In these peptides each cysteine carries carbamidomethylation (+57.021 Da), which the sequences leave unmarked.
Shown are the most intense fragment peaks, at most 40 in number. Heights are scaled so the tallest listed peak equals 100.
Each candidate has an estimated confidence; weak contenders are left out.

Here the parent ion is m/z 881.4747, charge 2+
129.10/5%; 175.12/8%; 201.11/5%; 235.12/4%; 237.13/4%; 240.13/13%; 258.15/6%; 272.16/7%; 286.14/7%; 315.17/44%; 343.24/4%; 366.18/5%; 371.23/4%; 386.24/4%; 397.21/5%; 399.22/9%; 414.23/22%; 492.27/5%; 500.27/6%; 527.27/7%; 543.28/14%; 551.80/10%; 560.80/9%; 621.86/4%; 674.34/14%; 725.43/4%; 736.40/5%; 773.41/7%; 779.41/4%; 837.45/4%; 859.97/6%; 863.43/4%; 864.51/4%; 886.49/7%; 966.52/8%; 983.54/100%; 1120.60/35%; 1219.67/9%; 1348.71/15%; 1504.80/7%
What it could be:
1. (carb)-TLGVEVHPLVFHTNR	confident
Modifications: carbamylation on the N-terminus; Calculated monoisotopic mass: 1760.9322 Da; Precursor error: +1.5 ppm; Explained intensity: 85%; Bonds covered: 11 of 14; Neutral mass: 1760.935 Da
Peak identities: y1 at 175.12, y4 at 527.27, y5 at 674.34, y6 at 773.41, y7 at 886.49, y8 at 983.54, y8^2 at 492.27, y9 at 1120.60, y9^2 at 560.80, y10 at 1219.67, y11 at 1348.71, y13 at 1504.80, b2 at 258.15, b3 at 315.17, b4 at 414.23, b5 at 543.28, b7 at 779.41, y8-NH3 at 966.52, y9-H2O^2 at 551.80, b2-H2O at 240.13, a4 at 386.24, HP internal at 235.12, VH internal at 237.13, GVE internal at 286.14, EVH internal at 366.18, LGVE internal at 399.22

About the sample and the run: Taxon: Homo sapiens. Sample details: clinical group: histologically normal; time: adult; material: monocytes; extract: basic reversed-phase peptide fractionation; method: basic reversed-phase fractionation, LTQ Orbitrap Elite; fraction: 02. Fragmentation by HCD.